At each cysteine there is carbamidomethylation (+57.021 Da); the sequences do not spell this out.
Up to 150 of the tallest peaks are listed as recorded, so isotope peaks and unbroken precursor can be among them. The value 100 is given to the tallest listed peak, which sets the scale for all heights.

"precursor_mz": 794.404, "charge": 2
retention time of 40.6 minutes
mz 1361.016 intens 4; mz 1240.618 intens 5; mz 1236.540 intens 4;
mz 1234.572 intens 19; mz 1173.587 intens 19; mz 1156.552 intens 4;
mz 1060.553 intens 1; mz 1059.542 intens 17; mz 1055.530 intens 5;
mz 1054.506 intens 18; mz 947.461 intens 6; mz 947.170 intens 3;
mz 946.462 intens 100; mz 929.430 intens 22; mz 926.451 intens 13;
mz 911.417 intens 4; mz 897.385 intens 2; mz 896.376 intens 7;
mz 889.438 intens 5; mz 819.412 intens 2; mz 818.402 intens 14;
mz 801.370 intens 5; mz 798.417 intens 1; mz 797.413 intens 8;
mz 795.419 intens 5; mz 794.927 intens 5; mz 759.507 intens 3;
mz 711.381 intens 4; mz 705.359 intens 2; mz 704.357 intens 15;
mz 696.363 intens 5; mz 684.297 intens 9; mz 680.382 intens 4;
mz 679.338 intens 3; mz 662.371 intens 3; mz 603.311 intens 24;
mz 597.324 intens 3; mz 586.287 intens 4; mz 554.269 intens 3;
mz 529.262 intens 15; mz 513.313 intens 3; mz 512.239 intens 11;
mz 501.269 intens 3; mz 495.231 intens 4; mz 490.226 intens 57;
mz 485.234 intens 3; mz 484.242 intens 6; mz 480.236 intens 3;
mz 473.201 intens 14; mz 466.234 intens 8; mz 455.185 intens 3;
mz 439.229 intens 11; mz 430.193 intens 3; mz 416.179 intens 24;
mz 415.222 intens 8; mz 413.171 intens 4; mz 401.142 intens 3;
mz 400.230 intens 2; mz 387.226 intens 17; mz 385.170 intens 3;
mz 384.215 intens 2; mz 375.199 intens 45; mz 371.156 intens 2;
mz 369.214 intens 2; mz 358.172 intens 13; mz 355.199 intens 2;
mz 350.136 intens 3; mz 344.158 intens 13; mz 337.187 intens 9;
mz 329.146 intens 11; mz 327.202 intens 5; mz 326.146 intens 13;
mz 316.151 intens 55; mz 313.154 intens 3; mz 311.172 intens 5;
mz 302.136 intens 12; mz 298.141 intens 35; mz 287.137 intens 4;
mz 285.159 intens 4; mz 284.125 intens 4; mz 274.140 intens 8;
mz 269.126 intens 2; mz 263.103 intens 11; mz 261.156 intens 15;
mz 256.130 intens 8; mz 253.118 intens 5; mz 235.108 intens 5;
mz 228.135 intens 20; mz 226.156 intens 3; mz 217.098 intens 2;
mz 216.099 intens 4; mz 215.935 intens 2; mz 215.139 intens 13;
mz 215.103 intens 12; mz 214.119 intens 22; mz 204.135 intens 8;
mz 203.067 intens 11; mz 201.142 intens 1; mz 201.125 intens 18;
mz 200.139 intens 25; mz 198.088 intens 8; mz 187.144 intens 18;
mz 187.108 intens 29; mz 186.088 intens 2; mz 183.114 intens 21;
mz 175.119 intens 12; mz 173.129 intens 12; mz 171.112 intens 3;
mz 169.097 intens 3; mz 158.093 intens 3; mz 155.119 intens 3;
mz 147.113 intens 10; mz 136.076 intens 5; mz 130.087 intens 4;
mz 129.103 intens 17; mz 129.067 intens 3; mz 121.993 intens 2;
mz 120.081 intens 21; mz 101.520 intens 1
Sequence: ISDVNIGANTIDNGGK
Certainty: 99%
Chemical formula: C65H110N20O26
Share of listed intensity explained: 73%
Bonds covered: 14 of 15
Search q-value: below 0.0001
Measured neutral mass: 1586.793 Da
Explained peaks: GA internal = 129.067, y1-H2O = 129.103, y1-NH3 = 130.087, y1 = 147.113, AN-CO internal = 158.093, IG internal = 171.112, a2 = 173.129, b2-H2O = 183.114, AN internal = 186.088, y2-NH3 = 187.108, TI-CO internal = 187.144, NT-H2O internal = 198.088, NI-CO internal = 200.139, b2 = 201.125, NI-CO internal isotope = 201.142, SD internal = 203.067, y2 = 204.135, VN internal = 214.119, DV internal = 215.103, TI internal = 215.139, NT internal = 216.099, NI internal = 228.135, y3 = 261.156, ANT-H2O internal = 269.126, SDV-H2O internal = 284.125, NIG internal = 285.159, ANT internal = 287.137, b3-H2O = 298.141, SDV internal = 302.136, b3 = 316.151, VNI internal = 327.202, DVN internal = 329.146, GANT internal = 344.158, y4-NH3 = 358.172, y4 = 375.199, a4 = 387.226, b4 = 415.222, SDVN internal = 416.179, y5-NH3 = 473.201, y5 = 490.226, a5 = 501.269, b5-NH3 = 512.239, b5 = 529.262, y6-NH3 = 586.287, y6 = 603.311, y7 = 704.357, y7 isotope = 705.359, y8-NH3 = 801.370, y8 = 818.402, y8 isotope = 819.412, y9 = 889.438, y10-NH3 = 929.430, y10 = 946.462, y10 isotope = 947.461, y11 = 1059.542, y11 isotope = 1060.553, y12-NH3 = 1156.552, y12 = 1173.587

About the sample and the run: Conditions of this sample: material: cell pellet. Digestion: trypsin. Acquisition instrument: Q Exactive.